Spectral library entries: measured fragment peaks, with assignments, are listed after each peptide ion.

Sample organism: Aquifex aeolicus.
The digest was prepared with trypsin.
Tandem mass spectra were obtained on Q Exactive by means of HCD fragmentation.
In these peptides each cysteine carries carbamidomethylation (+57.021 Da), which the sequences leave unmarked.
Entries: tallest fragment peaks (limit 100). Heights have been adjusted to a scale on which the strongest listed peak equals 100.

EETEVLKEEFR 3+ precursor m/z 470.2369
(150.054 2)
(158.092 3) <y1-NH3>
(167.081 17)
(168.065 7)
(170.044 2)
(175.119 16) <y1>
(183.113 6)
(185.091 7)
(185.148 2)
(185.165 35) <internal VL-CO>
(187.071 3)
(195.076 35)
(201.123 13) <internal EV-CO>
(203.103 27)
(211.107 2) <internal EV-H2O>
(213.087 43)
(213.159 15) <internal VL>
(223.071 7)
(229.118 9) <internal EV>
(231.097 76) <a2>
(240.134 2)
(241.082 33) <b2-H2O>
(242.186 13) <internal LK>
(259.091 6) <b2>
(285.640 2)
(296.124 6)
(305.161 3) <y2-NH3>
(306.109 4)
(312.155 3) <internal TEV-H2O>
(314.133 5)
(322.187 49) <y2>
(324.119 16)
(330.166 22) <internal TEV>
(332.193 3)
(342.129 19) <b3-H2O>
(346.174 17) <y5-NH3++>
(354.687 52) <y5++>
(357.854 9)
(360.139 2) <b3>
(371.232 3) <internal LKE>
(378.206 2)
(384.208 3) <y9+++>
(384.753 3)
(385.699 2)
(402.224 3) <y6-H2O++>
(402.721 3)
(407.157 2)
(409.211 2)
(411.229 45) <y6++>
(413.205 2)
(425.166 6)
(433.220 4) <y3-H2O>
(441.200 3)
(446.224 2)
(446.557 2)
(451.230 26) <y3>
(451.760 4) <y7-H2O++>
(452.225 12)
(453.161 24)
(460.763 55) <y7++>
(500.272 2) <internal LKEE>
(506.224 5)
(507.278 3)
(516.279 45) <y8-H2O++>
(524.236 3)
(525.285 32) <y8++>
(534.223 3)
(535.787 2)
(548.793 6)
(552.228 4)
(559.322 2)
(562.262 9) <y4-H2O>
(566.806 6) <y9-H2O++>
(570.259 3)
(575.808 54) <y9++>
(580.272 100) <y4>
(599.337 3)
(616.339 11)
(619.330 3)
(622.318 5)
(630.346 2)
(631.323 11) <y10-H2O++>
(640.331 4) <y10++>
(683.351 2)
(690.358 2) <y5-H2O>
(691.348 3)
(693.354 2)
(708.367 80) <y5>
(712.393 2)
(729.425 29)
(752.403 4)
(770.400 4)
(783.363 2)
(804.435 2)
(821.451 55) <y6>
(828.495 3)
(829.437 3) <b7>
(920.518 19) <y7>
(922.514 2)
(1049.565 2) <y8>
Est. probability: 99%

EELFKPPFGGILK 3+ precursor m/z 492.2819
(159.092 2)
(167.082 6)
(171.113 2) <internal GI>
(175.090 3)
(175.118 6)
(181.132 2)
(183.149 3)
(185.164 3)
(187.109 2)
(195.077 11)
(197.128 5)
(199.181 3) <internal IL-CO>
(200.138 2)
(201.123 3)
(208.145 3)
(213.087 14)
(215.139 5) <internal EL-CO>
(226.155 4) <internal KP>
(227.176 3) <internal IL>
(228.134 13) <internal GGI>
(230.823 2)
(231.097 19) <a2>
(231.148 5)
(233.165 13) <internal LF-CO>
(241.082 15) <b2-H2O>
(242.149 3)
(242.187 3) <y2-H2O>
(243.133 5) <internal EL>
(254.151 4)
(259.093 10) <b2>
(260.197 15) <y2>
(261.159 3) <internal LF>
(272.284 2)
(276.170 22) <internal FK>
(278.184 3)
(295.218 2)
(326.170 5)
(331.145 5)
(345.157 2)
(354.165 11) <b3-H2O>
(366.227 8) <y7++>
(389.254 3) <internal LFK>
(414.752 50) <y8++>
(418.204 4)
(421.996 5)
(428.259 4)
(430.303 6) <y4>
(434.755 3)
(444.263 2)
(470.286 4) <y9-NH3++>
(472.258 3) <internal PFGGI>
(478.801 14) <y9++>
(487.323 31) <y5>
(501.230 5) <b4-H2O>
(528.139 2)
(531.352 3)
(541.315 3)
(545.097 2)
(547.247 7)
(557.328 3)
(565.274 5)
(569.312 9) <internal PPFGGI>
(584.343 2)
(585.342 4) <internal PFGGIL>
(609.376 2)
(622.011 2)
(625.307 2)
(629.332 6) <b5-H2O>
(634.392 15) <y6>
(682.393 8)
(700.400 4)
(708.376 3)
(726.379 21) <b6-H2O>
(731.445 33) <y7>
(789.392 2)
(810.486 6)
(828.497 100) <y8>
(956.603 4) <y9>
Est. probability: 99%

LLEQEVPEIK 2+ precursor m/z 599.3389
(150.989 4)
(171.114 3)
(175.119 17)
(183.149 3)
(185.165 5)
(187.107 2)
(187.145 2)
(197.129 3)
(199.180 100) <a2>
(201.123 4)
(215.103 3)
(215.139 6)
(219.149 78)
(227.102 10)
(227.175 32) <b2>
(229.120 4)
(232.549 2)
(240.099 6)
(243.134 5)
(247.144 15)
(258.109 4)
(258.142 3)
(260.198 11) <y2>
(262.152 2)
(263.101 3)
(276.158 3)
(284.123 5)
(288.203 3)
(340.187 3) <internal PEI>
(347.167 8)
(355.199 5)
(362.167 7)
(369.141 7) <internal EQE-H2O>
(373.208 46)
(381.989 2)
(387.149 3) <internal EQE>
(431.180 8)
(460.252 7)
(486.225 3)
(486.292 50) <y4>
(496.302 3)
(520.277 18)
(527.250 3)
(578.246 4)
(585.360 10) <y5>
(589.294 11)
(627.078 3)
(632.309 3)
(649.320 9)
(714.405 9) <y6>
(718.339 15)
(748.384 8)
(771.445 3)
(787.357 32)
(821.349 4)
(825.426 4)
(835.422 13)
(842.463 15) <y7>
(843.451 3)
(852.319 5)
(853.313 18)
(901.477 3)
(929.490 3)
(950.447 55)
(953.484 6)
(971.326 85)
(971.507 22) <y8>
(1047.515 8)
(1049.523 6)
(1056.220 3)
(1079.494 7)
(1084.409 8)
(1084.606 6)
(1086.418 3)
Est. probability: 99%

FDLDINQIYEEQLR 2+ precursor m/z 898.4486
(157.134 6)
(159.092 4)
(175.119 17) <y1>
(185.128 13)
(187.108 3)
(201.123 15) <internal DL-CO>
(215.139 5)
(217.098 4)
(217.136 5)
(221.092 4)
(228.134 6) <internal IN>
(229.118 15) <internal DL>
(233.165 5)
(235.107 14) <a2>
(243.108 6) <internal NQ>
(243.134 5)
(244.092 5)
(245.131 4)
(246.091 4)
(261.158 3)
(263.102 35) <b2>
(271.148 7)
(288.203 5) <y2>
(316.170 9)
(320.161 5)
(332.163 4)
(344.145 15) <internal DLD>
(356.193 6) <internal INQ>
(376.186 13) <b3>
(391.162 5)
(393.192 5)
(416.261 11) <y3>
(457.225 5)
(459.221 4)
(471.220 4) <internal DINQ>
(473.202 7) <b4-H2O>
(487.209 5)
(491.214 57) <b4>
(522.199 4)
(545.306 17) <y4>
(559.278 5)
(560.258 6)
(576.305 9) <a5>
(584.304 4)
(604.297 11) <b5>
(629.339 4)
(635.316 6)
(674.346 25) <y5>
(689.292 7)
(700.355 4)
(701.324 4)
(706.326 6)
(718.346 5) <b6>
(764.360 9)
(802.383 4)
(815.390 9)
(829.377 6) <b7-NH3>
(829.942 7)
(837.409 93) <y6>
(841.427 9)
(846.390 8)
(879.389 19)
(893.471 4)
(914.460 18)
(933.466 4) <y7-NH3>
(942.462 5) <b8-NH3>
(950.493 49) <y7>
(959.482 4) <b8>
(960.467 5)
(962.473 4)
(972.485 4)
(978.454 30)
(1027.539 12)
(1050.537 3)
(1051.538 5)
(1061.525 10) <y8-NH3>
(1078.551 32) <y8>
(1091.543 18)
(1119.546 6)
(1133.541 4)
(1156.591 7)
(1175.569 15) <y9-NH3>
(1192.596 100) <y9>
(1198.487 8)
(1202.567 4)
(1203.576 7)
(1208.543 5)
(1220.582 10)
(1235.610 8)
(1270.634 11)
(1305.679 26) <y10>
(1334.628 15)
(1363.608 8) <b11-NH3>
(1364.640 8)
(1403.676 4) <y11-NH3>
(1417.698 9)
(1420.707 24) <y11>
(1421.693 14)
(1481.697 8)
(1533.784 5) <y12>
Est. probability: 99%

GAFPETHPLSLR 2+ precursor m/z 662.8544
(150.513 8)
(169.133 29)
(175.119 24) <y1>
(186.088 13)
(187.071 7)
(187.108 9)
(199.180 9)
(206.622 7)
(217.136 33)
(227.103 14)
(230.077 9)
(233.165 74)
(246.157 9)
(251.122 8)
(260.197 14)
(261.159 49)
(265.120 11)
(274.685 7)
(345.222 9)
(375.239 7)
(376.234 8)
(385.171 15)
(403.181 10)
(412.234 8)
(437.218 8)
(448.255 38)
(465.213 11)
(474.268 14)
(476.269 19)
(525.288 100) <y9++>
(585.369 69) <y5>
(589.291 38)
(598.830 22)
(618.297 10)
(704.320 36)
(722.426 22) <y6>
(819.342 17)
(823.476 20) <y7>
(916.364 17)
(933.386 71)
(949.410 11)
(952.519 13) <y8>
(963.415 16)
(1042.496 10)
(1049.570 72) <y9>
(1064.428 74)
(1078.440 25)
(1079.455 37)
(1210.494 16)
(1346.168 9)
Est. probability: 99%